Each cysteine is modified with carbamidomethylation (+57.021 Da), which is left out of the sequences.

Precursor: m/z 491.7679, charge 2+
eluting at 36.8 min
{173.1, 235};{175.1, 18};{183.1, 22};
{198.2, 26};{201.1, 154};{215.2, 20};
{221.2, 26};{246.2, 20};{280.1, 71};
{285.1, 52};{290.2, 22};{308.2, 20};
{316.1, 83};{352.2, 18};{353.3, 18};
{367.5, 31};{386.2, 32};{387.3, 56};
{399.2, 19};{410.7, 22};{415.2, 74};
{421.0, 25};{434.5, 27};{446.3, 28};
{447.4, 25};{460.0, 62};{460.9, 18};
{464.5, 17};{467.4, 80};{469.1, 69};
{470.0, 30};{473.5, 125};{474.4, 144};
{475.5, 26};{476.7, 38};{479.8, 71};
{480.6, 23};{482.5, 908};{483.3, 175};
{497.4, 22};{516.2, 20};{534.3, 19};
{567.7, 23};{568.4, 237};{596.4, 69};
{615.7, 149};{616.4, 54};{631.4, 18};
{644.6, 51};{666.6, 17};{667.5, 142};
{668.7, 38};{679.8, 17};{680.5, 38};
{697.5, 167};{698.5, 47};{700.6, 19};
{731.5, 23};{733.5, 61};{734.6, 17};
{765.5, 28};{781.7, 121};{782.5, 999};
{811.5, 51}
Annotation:
mz,ion
173.1,a2
183.1,b2-H2O
201.1,b2
316.1,b3
353.3,y3
387.3,a4
415.2,b4
467.4,y4
482.5,parent-H2O(2+)
568.4,y5
667.5,y6
668.7,y6 13C
731.5,b7
765.5,y7-NH3
782.5,y7
811.5,b8-NH3
Potential peptides:
* SIDVTNTPK(+8.01) 99%
Molecular formula: C35[13C]6H71N9[15N]2O16
Precursor error: -1.0 ppm
Cleavages seen: 6 of 8
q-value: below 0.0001
Protein's organism: Staphylococcus aureus
Precursor neutral mass: 981.521 Da

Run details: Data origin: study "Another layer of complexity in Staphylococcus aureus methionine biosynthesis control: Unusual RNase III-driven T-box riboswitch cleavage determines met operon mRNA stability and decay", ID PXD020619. Material from Staphylococcus aureus subsp. aureus str. Newman was analysed. Cleaved with trypsin. Peptide fragmentation: CID. MS2 resolution: low (0.5 m/z tolerance).